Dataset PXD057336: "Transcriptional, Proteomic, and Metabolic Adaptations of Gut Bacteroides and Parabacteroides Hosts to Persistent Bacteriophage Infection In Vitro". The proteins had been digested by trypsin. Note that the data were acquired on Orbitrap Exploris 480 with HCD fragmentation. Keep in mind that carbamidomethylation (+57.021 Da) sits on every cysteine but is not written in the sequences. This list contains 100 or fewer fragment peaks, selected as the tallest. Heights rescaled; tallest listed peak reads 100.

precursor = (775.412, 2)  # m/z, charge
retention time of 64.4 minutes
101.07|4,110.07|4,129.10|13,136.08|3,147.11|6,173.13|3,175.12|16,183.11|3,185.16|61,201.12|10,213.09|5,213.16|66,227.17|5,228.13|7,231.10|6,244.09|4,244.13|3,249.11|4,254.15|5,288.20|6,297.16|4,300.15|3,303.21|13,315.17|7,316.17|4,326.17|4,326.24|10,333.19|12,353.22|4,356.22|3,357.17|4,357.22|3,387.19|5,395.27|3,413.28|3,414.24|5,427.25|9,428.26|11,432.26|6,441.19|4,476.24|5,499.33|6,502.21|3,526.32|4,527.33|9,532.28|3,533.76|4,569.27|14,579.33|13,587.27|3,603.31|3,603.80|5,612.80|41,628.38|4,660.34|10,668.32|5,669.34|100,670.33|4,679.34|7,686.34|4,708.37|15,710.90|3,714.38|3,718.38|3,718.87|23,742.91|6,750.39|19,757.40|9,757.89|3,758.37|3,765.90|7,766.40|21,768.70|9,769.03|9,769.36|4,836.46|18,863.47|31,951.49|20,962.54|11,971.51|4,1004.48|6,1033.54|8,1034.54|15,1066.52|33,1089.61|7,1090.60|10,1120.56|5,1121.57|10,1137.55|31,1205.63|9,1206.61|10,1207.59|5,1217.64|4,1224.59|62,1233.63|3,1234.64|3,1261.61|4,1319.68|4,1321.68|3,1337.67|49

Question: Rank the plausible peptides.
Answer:
1. LVLSADDKEFVGTR	99%

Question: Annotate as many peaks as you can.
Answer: y12++ = 669.34, b2 = 213.16, y11 = 1224.59, a2 = 185.16, y12 = 1337.67, y11++ = 612.80, y9 = 1066.52, y10 = 1137.55, y13++ = 718.87, prec-H2O++ = 766.40, y8 = 951.49, y7 = 836.46, y1 = 175.12, y6 = 708.37, y10++ = 569.27, y5 = 579.33, y3 = 333.19, b3 = 326.24, internal LS = 201.12, y12-H2O++ = 660.34, y4 = 432.26, internal LSAD = 387.19, y4-H2O = 414.24, y8++ = 476.24, y11-H2O++ = 603.80, y9++ = 533.76, b9 = 971.51, b11 = 1217.64, internal LS-CO = 173.13, b4-H2O = 395.27, internal LS-H2O = 183.11, b4 = 413.28, internal DK = 244.13

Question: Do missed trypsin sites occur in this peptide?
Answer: Missed after K8; count 1.

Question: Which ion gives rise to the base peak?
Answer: You are looking at y12++ at m/z 669.34, which corresponds to the last 12 residues (LSADDKEFVGTR), charge 2+.

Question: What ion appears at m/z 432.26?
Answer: That's y4 at m/z 432.26, in other words the last 4 residues (VGTR), charge 1+.

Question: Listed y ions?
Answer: y1, y3, y4, y5, y6, y7, y8, y9, y10, y11, y12 and y13.